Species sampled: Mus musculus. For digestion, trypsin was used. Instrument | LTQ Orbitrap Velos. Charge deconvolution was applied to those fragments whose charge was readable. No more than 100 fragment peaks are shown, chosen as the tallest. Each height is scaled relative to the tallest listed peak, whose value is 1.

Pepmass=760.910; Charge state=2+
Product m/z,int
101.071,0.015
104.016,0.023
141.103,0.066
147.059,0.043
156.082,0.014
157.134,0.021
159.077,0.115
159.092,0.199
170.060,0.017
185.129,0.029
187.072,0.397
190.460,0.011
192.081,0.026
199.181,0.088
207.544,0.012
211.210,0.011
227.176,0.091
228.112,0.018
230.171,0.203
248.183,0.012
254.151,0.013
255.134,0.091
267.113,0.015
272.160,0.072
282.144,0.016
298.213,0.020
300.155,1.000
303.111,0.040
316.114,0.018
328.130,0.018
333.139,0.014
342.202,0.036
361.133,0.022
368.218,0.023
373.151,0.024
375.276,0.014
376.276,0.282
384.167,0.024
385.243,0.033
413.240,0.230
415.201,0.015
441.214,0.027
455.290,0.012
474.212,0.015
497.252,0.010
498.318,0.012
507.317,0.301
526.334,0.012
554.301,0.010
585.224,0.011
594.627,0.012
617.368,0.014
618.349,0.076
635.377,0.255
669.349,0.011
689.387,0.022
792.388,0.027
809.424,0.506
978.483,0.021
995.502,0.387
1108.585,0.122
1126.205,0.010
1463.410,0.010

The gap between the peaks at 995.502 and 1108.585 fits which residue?
Gap of 113.083 observed, consistent with residue mass 113.084 for leucine or isoleucine (L/I).

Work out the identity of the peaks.
376.276 [y1 +K(+229.16)], 507.317 [y2 +M], 635.377 [y3 +Q], 809.424 [y4 +C(+71.04)], 995.502 [y5 +W], 1108.585 [y6 +L], 187.072 [b2 +DA], 300.155 [b3 +L], 413.240 [b4 +L], 617.368 [y3-H2O], 618.349 [y3-NH3], 978.483 [y5-NH3], 282.144 [b3-H2O], 159.077 [a2], 272.160 [a3], 385.243 [a4], 157.134 [internal AL-CO], 185.129 [internal AL], 199.181 [internal LL-CO], 227.176 [internal LL], 298.213 [internal ALL], 303.111 [internal C(+71.04)Q], 333.139 [internal WC(+71.04)-CO], 361.133 [internal WC(+71.04)], 101.071 [immonium Q], 159.092 [immonium W], 230.171 [whole tag]

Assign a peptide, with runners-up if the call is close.
DALLLWC(+71.04)QMK(+229.16)
Certainty: 0.99

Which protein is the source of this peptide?
Spectrin beta chain, erythrocytic (Sptb, P15508), residues 177 to 186 (other genes whose proteins hold it: 3).

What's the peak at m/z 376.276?
The peak at m/z 376.276 is assigned to y1, which represents the last residue (K), charge 1+.